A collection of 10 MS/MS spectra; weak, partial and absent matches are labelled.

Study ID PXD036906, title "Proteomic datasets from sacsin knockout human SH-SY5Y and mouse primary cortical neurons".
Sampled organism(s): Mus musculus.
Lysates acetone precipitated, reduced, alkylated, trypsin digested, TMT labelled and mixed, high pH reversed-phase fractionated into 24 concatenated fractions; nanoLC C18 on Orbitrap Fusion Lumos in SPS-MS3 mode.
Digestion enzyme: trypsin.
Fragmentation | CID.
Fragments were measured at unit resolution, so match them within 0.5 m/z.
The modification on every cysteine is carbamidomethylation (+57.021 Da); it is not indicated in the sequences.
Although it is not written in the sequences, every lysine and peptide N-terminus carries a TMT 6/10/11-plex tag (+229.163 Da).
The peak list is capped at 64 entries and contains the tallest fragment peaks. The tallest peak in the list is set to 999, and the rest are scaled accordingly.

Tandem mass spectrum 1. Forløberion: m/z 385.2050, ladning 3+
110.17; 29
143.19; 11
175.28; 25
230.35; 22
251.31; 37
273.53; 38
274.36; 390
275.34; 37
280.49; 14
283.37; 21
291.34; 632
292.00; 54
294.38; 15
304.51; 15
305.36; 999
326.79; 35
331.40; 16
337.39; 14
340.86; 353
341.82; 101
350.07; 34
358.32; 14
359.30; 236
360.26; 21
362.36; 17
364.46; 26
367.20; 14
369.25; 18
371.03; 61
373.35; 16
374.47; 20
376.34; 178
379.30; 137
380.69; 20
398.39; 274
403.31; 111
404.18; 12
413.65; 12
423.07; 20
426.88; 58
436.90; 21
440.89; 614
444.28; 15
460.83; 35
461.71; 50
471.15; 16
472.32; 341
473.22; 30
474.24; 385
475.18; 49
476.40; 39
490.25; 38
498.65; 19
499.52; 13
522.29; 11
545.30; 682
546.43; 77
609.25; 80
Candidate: unassigned
Precursor neutral mass: 1152.593 Da

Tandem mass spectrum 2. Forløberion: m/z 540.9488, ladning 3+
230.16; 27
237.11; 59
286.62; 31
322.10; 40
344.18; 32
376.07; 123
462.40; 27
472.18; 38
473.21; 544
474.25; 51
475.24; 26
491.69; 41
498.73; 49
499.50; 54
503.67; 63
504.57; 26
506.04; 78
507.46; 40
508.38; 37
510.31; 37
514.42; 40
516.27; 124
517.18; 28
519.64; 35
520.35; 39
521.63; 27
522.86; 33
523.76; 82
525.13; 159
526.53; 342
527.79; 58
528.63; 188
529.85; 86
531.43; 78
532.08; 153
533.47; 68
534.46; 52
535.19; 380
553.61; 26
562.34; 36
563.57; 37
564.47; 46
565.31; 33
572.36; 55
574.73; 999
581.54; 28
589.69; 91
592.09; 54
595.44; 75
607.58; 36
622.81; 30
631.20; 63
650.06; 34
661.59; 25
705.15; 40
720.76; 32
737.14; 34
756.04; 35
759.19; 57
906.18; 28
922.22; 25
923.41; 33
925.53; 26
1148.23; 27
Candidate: no reliable match
Precursor neutral mass: 1619.825 Da

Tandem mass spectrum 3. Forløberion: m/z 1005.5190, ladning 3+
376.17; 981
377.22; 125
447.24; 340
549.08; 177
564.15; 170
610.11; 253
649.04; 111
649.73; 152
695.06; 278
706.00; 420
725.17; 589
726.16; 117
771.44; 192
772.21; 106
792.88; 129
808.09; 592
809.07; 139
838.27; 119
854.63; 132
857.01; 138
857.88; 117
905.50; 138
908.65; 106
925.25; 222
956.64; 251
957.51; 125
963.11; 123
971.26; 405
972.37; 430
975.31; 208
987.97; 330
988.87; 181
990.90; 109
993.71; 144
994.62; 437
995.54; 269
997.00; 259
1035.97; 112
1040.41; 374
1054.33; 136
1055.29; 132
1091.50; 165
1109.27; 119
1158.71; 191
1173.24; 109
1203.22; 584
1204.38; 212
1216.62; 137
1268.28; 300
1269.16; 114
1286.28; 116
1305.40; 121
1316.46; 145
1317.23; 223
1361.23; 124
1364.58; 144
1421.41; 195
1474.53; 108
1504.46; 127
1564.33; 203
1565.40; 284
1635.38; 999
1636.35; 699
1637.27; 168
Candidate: TEIQQQSALSLLNGTFDFQNDFLR
Confidence: 60%
Close rivals: none found
Precursor neutral mass: 3013.535 Da
What each peak is:
376.17; 981 = unassigned
377.22; 125 = unassigned
447.24; 340 = unassigned
549.08; 177 = unassigned
564.15; 170 = unassigned
610.11; 253 = unassigned
649.04; 111 = unassigned
649.73; 152 = unassigned
695.06; 278 = unassigned
706.00; 420 = unassigned
725.17; 589 = unassigned
726.16; 117 = unassigned
771.44; 192 = b12++
772.21; 106 = unassigned
792.88; 129 = unassigned
808.09; 592 = unassigned
809.07; 139 = unassigned
838.27; 119 = unassigned
854.63; 132 = unassigned
857.01; 138 = b14++
857.88; 117 = unassigned
905.50; 138 = unassigned
908.65; 106 = unassigned
925.25; 222 = unassigned
956.64; 251 = unassigned
957.51; 125 = unassigned
963.11; 123 = unassigned
971.26; 405 = unassigned
972.37; 430 = b16-H2O++
975.31; 208 = unassigned
987.97; 330 = unassigned
988.87; 181 = unassigned
990.90; 109 = unassigned
993.71; 144 = unassigned
994.62; 437 = unassigned
995.54; 269 = unassigned
997.00; 259 = unassigned
1035.97; 112 = unassigned
1040.41; 374 = unassigned
1054.33; 136 = y8
1055.29; 132 = unassigned
1091.50; 165 = unassigned
1109.27; 119 = unassigned
1158.71; 191 = unassigned
1173.24; 109 = unassigned
1203.22; 584 = unassigned
1204.38; 212 = unassigned
1216.62; 137 = unassigned
1268.28; 300 = unassigned
1269.16; 114 = unassigned
1286.28; 116 = unassigned
1305.40; 121 = unassigned
1316.46; 145 = unassigned
1317.23; 223 = unassigned
1361.23; 124 = unassigned
1364.58; 144 = b22++
1421.41; 195 = unassigned
1474.53; 108 = unassigned
1504.46; 127 = unassigned
1564.33; 203 = unassigned
1565.40; 284 = unassigned
1635.38; 999 = unassigned
1636.35; 699 = unassigned
1637.27; 168 = unassigned

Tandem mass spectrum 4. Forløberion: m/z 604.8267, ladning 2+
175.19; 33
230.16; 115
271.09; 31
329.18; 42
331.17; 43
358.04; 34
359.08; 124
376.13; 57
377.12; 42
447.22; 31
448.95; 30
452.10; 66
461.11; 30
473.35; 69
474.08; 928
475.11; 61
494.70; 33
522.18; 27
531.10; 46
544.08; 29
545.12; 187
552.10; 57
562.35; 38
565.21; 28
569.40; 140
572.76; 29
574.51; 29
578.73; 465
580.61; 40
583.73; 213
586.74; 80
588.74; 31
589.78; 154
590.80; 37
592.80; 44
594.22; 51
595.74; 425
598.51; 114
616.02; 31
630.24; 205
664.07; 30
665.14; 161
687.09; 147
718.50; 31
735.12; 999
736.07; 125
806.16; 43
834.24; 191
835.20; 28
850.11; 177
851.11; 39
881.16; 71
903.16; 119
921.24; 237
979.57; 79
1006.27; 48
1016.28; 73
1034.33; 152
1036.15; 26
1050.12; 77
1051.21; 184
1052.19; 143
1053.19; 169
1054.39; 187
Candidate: EDGVGFSIR
Confidence: 95%
Close rivals: none found
Elemental formula: C50[13C]4H86N13[15N]O17; Backbone bonds with an ion: 8 of 8; Source protein: Kinesin-like protein KIF21B (Kif21b, Q9QXL1); Protein positions: 1177-1185; Taxon: Mus musculus; Precursor neutral mass: 1207.639 Da
What each peak is:
175.19; 33 = unassigned
230.16; 115 = unassigned
271.09; 31 = y2-NH3
329.18; 42 = unassigned
331.17; 43 = unassigned
358.04; 34 = y3-NH3
359.08; 124 = b1
376.13; 57 = unassigned
377.12; 42 = unassigned
447.22; 31 = unassigned
448.95; 30 = unassigned
452.10; 66 = unassigned
461.11; 30 = unassigned
473.35; 69 = unassigned
474.08; 928 = b2
475.11; 61 = b2 isotope
494.70; 33 = unassigned
522.18; 27 = y4
531.10; 46 = b3
544.08; 29 = unassigned
545.12; 187 = unassigned
552.10; 57 = unassigned
562.35; 38 = unassigned
565.21; 28 = unassigned
569.40; 140 = unassigned
572.76; 29 = unassigned
574.51; 29 = unassigned
578.73; 465 = unassigned
580.61; 40 = unassigned
583.73; 213 = unassigned
586.74; 80 = unassigned
588.74; 31 = unassigned
589.78; 154 = unassigned
590.80; 37 = unassigned
592.80; 44 = unassigned
594.22; 51 = unassigned
595.74; 425 = p-H2O++
598.51; 114 = unassigned
616.02; 31 = unassigned
630.24; 205 = b4
664.07; 30 = unassigned
665.14; 161 = unassigned
687.09; 147 = b5
718.50; 31 = unassigned
735.12; 999 = y7
736.07; 125 = y7 isotope
806.16; 43 = unassigned
834.24; 191 = b6
835.20; 28 = b6 isotope
850.11; 177 = y8
851.11; 39 = y8 isotope
881.16; 71 = unassigned
903.16; 119 = b7-H2O
921.24; 237 = b7
979.57; 79 = unassigned
1006.27; 48 = unassigned
1016.28; 73 = b8-H2O
1034.33; 152 = b8
1036.15; 26 = unassigned
1050.12; 77 = unassigned
1051.21; 184 = unassigned
1052.19; 143 = unassigned
1053.19; 169 = unassigned
1054.39; 187 = unassigned

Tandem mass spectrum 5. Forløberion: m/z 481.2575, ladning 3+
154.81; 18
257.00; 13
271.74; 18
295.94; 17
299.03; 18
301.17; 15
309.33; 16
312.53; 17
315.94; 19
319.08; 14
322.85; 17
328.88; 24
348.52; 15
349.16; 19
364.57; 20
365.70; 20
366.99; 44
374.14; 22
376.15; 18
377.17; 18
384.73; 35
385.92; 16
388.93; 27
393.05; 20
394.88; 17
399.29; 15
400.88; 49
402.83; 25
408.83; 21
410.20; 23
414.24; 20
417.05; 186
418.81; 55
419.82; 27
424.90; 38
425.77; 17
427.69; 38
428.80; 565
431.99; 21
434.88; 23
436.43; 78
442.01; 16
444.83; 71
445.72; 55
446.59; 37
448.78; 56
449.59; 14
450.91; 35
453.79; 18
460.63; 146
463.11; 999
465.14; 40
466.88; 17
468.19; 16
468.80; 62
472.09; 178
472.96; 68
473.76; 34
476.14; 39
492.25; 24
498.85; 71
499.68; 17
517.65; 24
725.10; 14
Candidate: none found
Precursor neutral mass: 1440.751 Da

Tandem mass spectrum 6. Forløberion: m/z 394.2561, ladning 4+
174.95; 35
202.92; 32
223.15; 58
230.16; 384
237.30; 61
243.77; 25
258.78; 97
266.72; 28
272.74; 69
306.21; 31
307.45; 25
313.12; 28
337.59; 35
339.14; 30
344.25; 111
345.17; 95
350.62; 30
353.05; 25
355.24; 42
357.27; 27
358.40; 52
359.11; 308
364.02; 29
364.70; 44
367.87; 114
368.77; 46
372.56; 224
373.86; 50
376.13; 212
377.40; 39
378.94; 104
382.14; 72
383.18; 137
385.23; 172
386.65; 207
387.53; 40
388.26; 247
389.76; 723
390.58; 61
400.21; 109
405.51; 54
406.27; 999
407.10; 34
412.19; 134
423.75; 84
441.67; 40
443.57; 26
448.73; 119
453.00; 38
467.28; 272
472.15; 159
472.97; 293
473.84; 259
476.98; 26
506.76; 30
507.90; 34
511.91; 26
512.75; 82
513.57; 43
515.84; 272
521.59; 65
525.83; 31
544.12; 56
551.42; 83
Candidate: no peptide assigned
Precursor neutral mass: 1572.995 Da

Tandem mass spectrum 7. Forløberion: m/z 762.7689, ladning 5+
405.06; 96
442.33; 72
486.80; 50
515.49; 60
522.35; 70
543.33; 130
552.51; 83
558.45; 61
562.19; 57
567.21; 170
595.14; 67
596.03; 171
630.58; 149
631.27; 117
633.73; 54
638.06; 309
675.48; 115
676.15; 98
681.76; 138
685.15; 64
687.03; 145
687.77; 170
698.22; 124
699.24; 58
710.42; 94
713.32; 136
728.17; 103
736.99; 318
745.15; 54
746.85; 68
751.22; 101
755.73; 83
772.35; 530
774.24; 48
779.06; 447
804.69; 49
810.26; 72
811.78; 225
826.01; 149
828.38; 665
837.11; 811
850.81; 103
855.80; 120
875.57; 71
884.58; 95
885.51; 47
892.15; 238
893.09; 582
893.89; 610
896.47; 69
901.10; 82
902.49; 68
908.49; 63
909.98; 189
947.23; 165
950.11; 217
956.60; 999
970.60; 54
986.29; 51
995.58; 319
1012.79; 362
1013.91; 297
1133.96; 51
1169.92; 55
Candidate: EYYSEADASHCIQQILEAVLHCHQMGVVHR
Confidence: 99%
Close rivals: none found
Elemental formula: C161[13C]4H254N47[15N]O50S3; Backbone bonds with an ion: 13 of 29; Precursor neutral mass: 3808.808 Da
What each peak is:
405.06; 96 = unassigned
442.33; 72 = unassigned
486.80; 50 = unassigned
515.49; 60 = unassigned
522.35; 70 = b2
543.33; 130 = unassigned
552.51; 83 = unassigned
558.45; 61 = unassigned
562.19; 57 = y9++
567.21; 170 = y5
595.14; 67 = unassigned
596.03; 171 = y15+++
630.58; 149 = unassigned
631.27; 117 = unassigned
633.73; 54 = y16+++
638.06; 309 = unassigned
675.48; 115 = unassigned
676.15; 98 = unassigned
681.76; 138 = unassigned
685.15; 64 = b3
687.03; 145 = unassigned
687.77; 170 = unassigned
698.22; 124 = y6
699.24; 58 = y6 isotope
710.42; 94 = unassigned
713.32; 136 = unassigned
728.17; 103 = unassigned
736.99; 318 = y12++
745.15; 54 = unassigned
746.85; 68 = unassigned
751.22; 101 = unassigned
755.73; 83 = unassigned
772.35; 530 = b4
774.24; 48 = unassigned
779.06; 447 = unassigned
804.69; 49 = unassigned
810.26; 72 = unassigned
811.78; 225 = unassigned
826.01; 149 = unassigned
828.38; 665 = b12++
837.11; 811 = y14++
850.81; 103 = unassigned
855.80; 120 = y21+++
875.57; 71 = unassigned
884.58; 95 = unassigned
885.51; 47 = unassigned
892.15; 238 = unassigned
893.09; 582 = unassigned
893.89; 610 = y15++
896.47; 69 = unassigned
901.10; 82 = unassigned
902.49; 68 = unassigned
908.49; 63 = unassigned
909.98; 189 = unassigned
947.23; 165 = unassigned
950.11; 217 = y16++
956.60; 999 = b14++
970.60; 54 = unassigned
986.29; 51 = unassigned
995.58; 319 = b23+++
1012.79; 362 = b15++
1013.91; 297 = unassigned
1133.96; 51 = unassigned
1169.92; 55 = unassigned

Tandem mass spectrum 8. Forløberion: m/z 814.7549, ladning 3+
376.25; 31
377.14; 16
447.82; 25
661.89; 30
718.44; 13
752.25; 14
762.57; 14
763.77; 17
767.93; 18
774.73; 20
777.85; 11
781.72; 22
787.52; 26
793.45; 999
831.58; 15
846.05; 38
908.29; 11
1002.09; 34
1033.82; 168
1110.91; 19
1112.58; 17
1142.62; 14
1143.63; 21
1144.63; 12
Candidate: M[Oxidation]PCFPIESKEEEDK
Confidence: 90%
Close rivals: none found
Elemental formula: C98[13C]12H175N20[15N]3O34S2; Backbone bonds with an ion: 2 of 13; Source protein: Microtubule-associated protein 2 (Map2, P20357); Protein positions: 757-770; Taxon: Mus musculus; Precursor neutral mass: 2441.243 Da
What each peak is:
376.25; 31 = y1
377.14; 16 = unassigned
447.82; 25 = unassigned
661.89; 30 = y7++
718.44; 13 = unassigned
752.25; 14 = unassigned
762.57; 14 = unassigned
763.77; 17 = unassigned
767.93; 18 = unassigned
774.73; 20 = unassigned
777.85; 11 = unassigned
781.72; 22 = unassigned
787.52; 26 = unassigned
793.45; 999 = unassigned
831.58; 15 = unassigned
846.05; 38 = unassigned
908.29; 11 = unassigned
1002.09; 34 = unassigned
1033.82; 168 = y13++ or b13++
1110.91; 19 = unassigned
1112.58; 17 = unassigned
1142.62; 14 = unassigned
1143.63; 21 = unassigned
1144.63; 12 = unassigned

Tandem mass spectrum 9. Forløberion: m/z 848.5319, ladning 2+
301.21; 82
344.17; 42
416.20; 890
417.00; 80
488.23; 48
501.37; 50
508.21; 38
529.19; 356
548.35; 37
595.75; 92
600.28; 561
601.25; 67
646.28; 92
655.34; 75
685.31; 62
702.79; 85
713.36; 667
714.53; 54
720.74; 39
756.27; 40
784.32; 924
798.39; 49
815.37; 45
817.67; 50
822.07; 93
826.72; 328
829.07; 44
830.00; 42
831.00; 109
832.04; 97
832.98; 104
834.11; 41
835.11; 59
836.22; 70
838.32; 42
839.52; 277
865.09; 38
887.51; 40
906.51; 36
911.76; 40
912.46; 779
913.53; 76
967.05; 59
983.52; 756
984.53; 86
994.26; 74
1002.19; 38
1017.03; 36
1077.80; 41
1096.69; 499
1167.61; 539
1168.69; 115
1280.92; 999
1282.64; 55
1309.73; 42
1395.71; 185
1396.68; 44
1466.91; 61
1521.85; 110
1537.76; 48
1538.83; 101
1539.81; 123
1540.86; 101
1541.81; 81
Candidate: ADIAIAPLTITLVR
Confidence: 99%
Close rivals: none found
Elemental formula: C75[13C]4H139N18[15N]O21; Backbone bonds with an ion: 10 of 13; Source protein: Glutamate receptor 2 (Gria2, P23819); Protein positions: 493-506; Taxon: Mus musculus; Precursor neutral mass: 1695.049 Da
What each peak is:
301.21; 82 = b1
344.17; 42 = unassigned
416.20; 890 = b2
417.00; 80 = b2 isotope
488.23; 48 = y4
501.37; 50 = a3
508.21; 38 = unassigned
529.19; 356 = b3
548.35; 37 = unassigned
595.75; 92 = unassigned
600.28; 561 = b4
601.25; 67 = unassigned
646.28; 92 = unassigned
655.34; 75 = unassigned
685.31; 62 = unassigned
702.79; 85 = unassigned
713.36; 667 = b5
714.53; 54 = b5 isotope
720.74; 39 = unassigned
756.27; 40 = unassigned
784.32; 924 = b6
798.39; 49 = y7-NH3
815.37; 45 = y7
817.67; 50 = unassigned
822.07; 93 = unassigned
826.72; 328 = unassigned
829.07; 44 = unassigned
830.00; 42 = unassigned
831.00; 109 = unassigned
832.04; 97 = unassigned
832.98; 104 = unassigned
834.11; 41 = unassigned
835.11; 59 = unassigned
836.22; 70 = unassigned
838.32; 42 = unassigned
839.52; 277 = p-H2O++
865.09; 38 = unassigned
887.51; 40 = unassigned
906.51; 36 = unassigned
911.76; 40 = unassigned
912.46; 779 = y8
913.53; 76 = y8 isotope
967.05; 59 = unassigned
983.52; 756 = y9
984.53; 86 = y9 isotope
994.26; 74 = unassigned
1002.19; 38 = unassigned
1017.03; 36 = unassigned
1077.80; 41 = unassigned
1096.69; 499 = y10
1167.61; 539 = y11
1168.69; 115 = y11 isotope
1280.92; 999 = y12
1282.64; 55 = unassigned
1309.73; 42 = b11
1395.71; 185 = y13
1396.68; 44 = y13 isotope
1466.91; 61 = unassigned
1521.85; 110 = b13
1537.76; 48 = unassigned
1538.83; 101 = unassigned
1539.81; 123 = unassigned
1540.86; 101 = unassigned
1541.81; 81 = unassigned

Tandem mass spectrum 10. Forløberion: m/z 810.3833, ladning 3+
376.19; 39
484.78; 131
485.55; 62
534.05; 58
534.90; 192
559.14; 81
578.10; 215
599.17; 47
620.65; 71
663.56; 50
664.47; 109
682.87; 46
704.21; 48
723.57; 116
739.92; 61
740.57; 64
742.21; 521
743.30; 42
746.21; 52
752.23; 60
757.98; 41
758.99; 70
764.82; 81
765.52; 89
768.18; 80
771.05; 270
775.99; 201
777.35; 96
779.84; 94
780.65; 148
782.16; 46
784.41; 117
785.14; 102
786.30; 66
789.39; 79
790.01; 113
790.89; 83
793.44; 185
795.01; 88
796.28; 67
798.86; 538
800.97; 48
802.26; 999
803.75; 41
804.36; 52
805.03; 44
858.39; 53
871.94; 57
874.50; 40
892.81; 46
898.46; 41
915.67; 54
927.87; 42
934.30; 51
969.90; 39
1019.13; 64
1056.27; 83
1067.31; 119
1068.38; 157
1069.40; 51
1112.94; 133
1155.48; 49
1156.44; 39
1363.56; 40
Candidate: STGCDFAVSPNLM[Oxidation]PMQQIST
Confidence: 50%
Close rivals: STGCDFAVSPNLMPM[Oxidation]QQIST (10%)
Precursor neutral mass: 2428.128 Da
What each peak is, assuming the first:
376.19; 39 = unassigned
484.78; 131 = b7++
485.55; 62 = unassigned
534.05; 58 = unassigned
534.90; 192 = unassigned
559.14; 81 = y5-NH3
578.10; 215 = unassigned
599.17; 47 = unassigned
620.65; 71 = unassigned
663.56; 50 = unassigned
664.47; 109 = unassigned
682.87; 46 = unassigned
704.21; 48 = unassigned
723.57; 116 = unassigned
739.92; 61 = b12++
740.57; 64 = unassigned
742.21; 521 = unassigned
743.30; 42 = unassigned
746.21; 52 = unassigned
752.23; 60 = unassigned
757.98; 41 = unassigned
758.99; 70 = unassigned
764.82; 81 = unassigned
765.52; 89 = unassigned
768.18; 80 = unassigned
771.05; 270 = unassigned
775.99; 201 = unassigned
777.35; 96 = unassigned
779.84; 94 = unassigned
780.65; 148 = unassigned
782.16; 46 = unassigned
784.41; 117 = unassigned
785.14; 102 = unassigned
786.30; 66 = unassigned
789.39; 79 = unassigned
790.01; 113 = unassigned
790.89; 83 = unassigned
793.44; 185 = unassigned
795.01; 88 = unassigned
796.28; 67 = unassigned
798.86; 538 = unassigned
800.97; 48 = unassigned
802.26; 999 = unassigned
803.75; 41 = unassigned
804.36; 52 = unassigned
805.03; 44 = unassigned
858.39; 53 = unassigned
871.94; 57 = unassigned
874.50; 40 = unassigned
892.81; 46 = unassigned
898.46; 41 = unassigned
915.67; 54 = unassigned
927.87; 42 = unassigned
934.30; 51 = unassigned
969.90; 39 = unassigned
1019.13; 64 = unassigned
1056.27; 83 = unassigned
1067.31; 119 = b8
1068.38; 157 = unassigned
1069.40; 51 = unassigned
1112.94; 133 = unassigned
1155.48; 49 = unassigned
1156.44; 39 = unassigned
1363.56; 40 = unassigned